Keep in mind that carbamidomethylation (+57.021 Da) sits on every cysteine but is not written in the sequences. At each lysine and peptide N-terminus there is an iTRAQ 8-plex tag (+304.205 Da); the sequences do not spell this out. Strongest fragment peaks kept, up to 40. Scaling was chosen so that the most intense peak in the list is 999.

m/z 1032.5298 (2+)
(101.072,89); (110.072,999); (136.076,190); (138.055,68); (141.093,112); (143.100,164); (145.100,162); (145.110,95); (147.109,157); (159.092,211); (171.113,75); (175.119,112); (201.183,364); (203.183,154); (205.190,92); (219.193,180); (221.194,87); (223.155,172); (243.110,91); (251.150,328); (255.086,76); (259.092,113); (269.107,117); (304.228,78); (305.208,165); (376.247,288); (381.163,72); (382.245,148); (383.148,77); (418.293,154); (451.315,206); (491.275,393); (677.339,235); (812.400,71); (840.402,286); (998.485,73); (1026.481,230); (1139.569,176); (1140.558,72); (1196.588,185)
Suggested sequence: ADGEYWLGLQNMHLL
Confidence: 0.99
Competing matches: n/a
Mods: only the fixed ones
Monoisotopic mass: 2063.0453 Da
Backbone bonds with an ion: 8 of 14
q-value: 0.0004
From protein: Microfibril-associated glycoprotein 4 (MFAP4, P55083)
Position in protein: 106-120
Measured neutral mass: 2063.045 Da
Order not fixed by the main ion series: G3-E4, L9-M12, H13-L15
Annotation:
(101.072,89) <Q immonium>; (110.072,999) <H immonium>; (136.076,190) <Y immonium>; (138.055,68) <unassigned>; (141.093,112) <unassigned>; (143.100,164) <unassigned>; (145.100,162) <unassigned>; (145.110,95) <unassigned>; (147.109,157) <unassigned>; (159.092,211) <W immonium>; (171.113,75) <internal LG>; (175.119,112) <unassigned>; (201.183,364) <unassigned>; (203.183,154) <unassigned>; (205.190,92) <unassigned>; (219.193,180) <unassigned>; (221.194,87) <unassigned>; (223.155,172) <internal HL-28>; (243.110,91) <internal QN>; (251.150,328) <internal HL>; (255.086,76) <unassigned>; (259.092,113) <unassigned>; (269.107,117) <internal MH>; (304.228,78) <unassigned>; (305.208,165) <unassigned>; (376.247,288) <b1>; (381.163,72) <unassigned>; (382.245,148) <y3>; (383.148,77) <internal NMH>; (418.293,154) <unassigned>; (451.315,206) <unassigned>; (491.275,393) <b2>; (677.339,235) <b4>; (812.400,71) <unassigned>; (840.402,286) <b5>; (998.485,73) <a6>; (1026.481,230) <b6>; (1139.569,176) <b7>; (1140.558,72) <unassigned>; (1196.588,185) <b8>

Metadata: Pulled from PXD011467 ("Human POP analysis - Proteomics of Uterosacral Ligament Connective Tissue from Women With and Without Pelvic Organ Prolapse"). Organism of origin: Homo sapiens. Enzyme used for proteolysis: trypsin. Analysis was carried out on Q Exactive.